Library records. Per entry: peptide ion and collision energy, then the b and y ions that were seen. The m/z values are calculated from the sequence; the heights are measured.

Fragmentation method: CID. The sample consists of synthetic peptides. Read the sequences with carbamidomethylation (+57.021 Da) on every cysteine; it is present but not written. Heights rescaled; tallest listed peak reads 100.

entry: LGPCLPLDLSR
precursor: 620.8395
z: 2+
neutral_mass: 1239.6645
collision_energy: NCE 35
# M/Z	INTENSITY	Annotation
262.151	2	y2+
375.235	4	y3+
428.196	5	b4+
490.262	2	y4+
535.787	100	y9++
541.280	16	b5+
564.298	13	y10++
603.346	1	y5+
700.399	56	y6+
813.483	11	y7+
866.444	2	b8+
973.514	3	y8+
979.528	1	b9+

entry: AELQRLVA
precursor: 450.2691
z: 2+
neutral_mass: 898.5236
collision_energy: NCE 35
# M/Z	INTENSITY	Annotation
189.123	3	y2+
201.087	6	b2+
314.171	2	b3+
350.229	6	y6++
356.211	11	b6++
405.745	100	b7++
442.230	5	b4+
458.309	3	y4+
586.367	6	y5+
598.331	2	b5+
699.451	10	y6+
711.415	13	b6+
810.483	3	b7+

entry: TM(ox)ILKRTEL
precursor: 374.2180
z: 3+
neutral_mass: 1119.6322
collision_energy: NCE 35
# M/Z	INTENSITY	Annotation
132.102	5	y1+
249.090	7	b2+
323.698	6	y5++
362.192	12	y3+
380.231	9	b6++
430.755	3	b7++
436.782	100	y7++
495.276	26	b8++
510.300	41	y8++
518.293	3	y4+
646.388	4	y5+
759.472	2	y6+